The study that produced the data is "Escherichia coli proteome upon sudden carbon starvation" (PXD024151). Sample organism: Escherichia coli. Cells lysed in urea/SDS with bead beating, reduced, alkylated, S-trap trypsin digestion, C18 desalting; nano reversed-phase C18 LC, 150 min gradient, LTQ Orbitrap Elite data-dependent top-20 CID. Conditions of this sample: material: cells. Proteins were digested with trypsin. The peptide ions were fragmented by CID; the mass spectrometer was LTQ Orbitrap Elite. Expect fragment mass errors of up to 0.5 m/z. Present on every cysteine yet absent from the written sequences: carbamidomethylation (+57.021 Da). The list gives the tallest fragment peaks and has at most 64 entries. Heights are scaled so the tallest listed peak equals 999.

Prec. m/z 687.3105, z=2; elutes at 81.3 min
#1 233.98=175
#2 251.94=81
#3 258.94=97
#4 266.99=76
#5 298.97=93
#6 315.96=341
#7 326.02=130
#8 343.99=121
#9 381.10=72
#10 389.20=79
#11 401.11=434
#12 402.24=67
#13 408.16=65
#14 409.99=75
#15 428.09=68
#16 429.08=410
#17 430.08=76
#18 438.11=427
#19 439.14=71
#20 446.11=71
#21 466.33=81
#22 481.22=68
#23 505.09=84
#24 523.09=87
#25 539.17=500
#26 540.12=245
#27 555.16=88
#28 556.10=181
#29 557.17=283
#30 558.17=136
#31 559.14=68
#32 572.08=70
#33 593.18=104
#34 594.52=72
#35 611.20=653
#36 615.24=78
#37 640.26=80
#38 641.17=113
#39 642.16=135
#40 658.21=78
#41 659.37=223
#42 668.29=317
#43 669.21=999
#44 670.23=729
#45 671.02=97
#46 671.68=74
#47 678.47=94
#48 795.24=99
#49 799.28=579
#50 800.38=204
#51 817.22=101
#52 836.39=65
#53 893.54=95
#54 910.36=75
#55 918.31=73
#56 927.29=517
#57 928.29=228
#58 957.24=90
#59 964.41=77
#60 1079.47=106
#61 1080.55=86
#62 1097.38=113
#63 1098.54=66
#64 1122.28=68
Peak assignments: 233.98 is y2; 381.10 is y3; 438.11 is y4; 539.17 is y5; 670.23 is y6; 799.28 is y7; 927.29 is y8; 1097.38 is y10; 910.36 is y8-17; 1079.47 is y10-18; 258.94 is b2-18; 315.96 is b3-18; 429.08 is b4-18; 557.17 is b5-18; 817.22 is b7-18; 918.31 is b8-18; 1122.28 is b10-18; 678.47 is p-18(2+); 439.14 is y4 iso1; 800.38 is y7 iso1; 928.29 is y8 iso1; 1080.55 is y10-18 iso1; 1098.54 is y10 iso1
Hits:
  EM(+15.99)GLQEMTGFSK - 99%
Mods: oxidation on M2; Molecular formula: C57H92N14O21S2; Calculated monoisotopic mass: 1372.6003 Da; Error: +4.5 ppm; Bonds covered: 8 of 11; Protein: Uncharacterized protein YibL (yibL, P0ADL0); Organism: Escherichia coli; Neutral mass: 1372.606 Da; Residues the ladder does not order: E1-M2, G3-L4, S11-K12